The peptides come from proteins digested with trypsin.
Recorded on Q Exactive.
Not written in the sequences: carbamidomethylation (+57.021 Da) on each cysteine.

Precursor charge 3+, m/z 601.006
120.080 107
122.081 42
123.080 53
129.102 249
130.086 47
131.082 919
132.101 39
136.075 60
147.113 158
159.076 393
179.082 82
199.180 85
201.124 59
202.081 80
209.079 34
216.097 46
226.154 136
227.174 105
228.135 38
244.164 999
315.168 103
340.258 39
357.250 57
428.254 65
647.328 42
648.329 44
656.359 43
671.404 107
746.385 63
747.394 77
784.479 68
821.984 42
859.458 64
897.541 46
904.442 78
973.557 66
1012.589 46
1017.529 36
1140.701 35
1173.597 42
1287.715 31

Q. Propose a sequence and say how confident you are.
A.
* SASSTNLKDILSNLIPK (0.99)

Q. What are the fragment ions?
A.
ion	m/z
y1-H2O	129.102
y1-NH3	130.086
a2	131.082
y1	147.113
b2	159.076
int(IL-CO)	199.180
int(LS)	201.124
int(SN)	202.081
int(TN)	216.097
y2-H2O	226.154
int(IL)	227.174
int(NL)	228.135
y2	244.164
int(LSN)	315.168
y3	357.250
y6	671.404
y7	784.479
y15++	821.984
b9	904.442
y9	1012.589
b10	1017.529
y10	1140.701

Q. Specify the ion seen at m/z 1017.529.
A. The signal at m/z 1017.529 corresponds to b10, namely the first 10 residues (SASSTNLKDI), charge 1+.

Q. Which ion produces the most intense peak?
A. The ion y2 accounts for m/z 244.164: the last 2 residues (PK), charge 1+.

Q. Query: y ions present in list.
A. y1, y2, y3, y6, y7, y9, y10 and y15.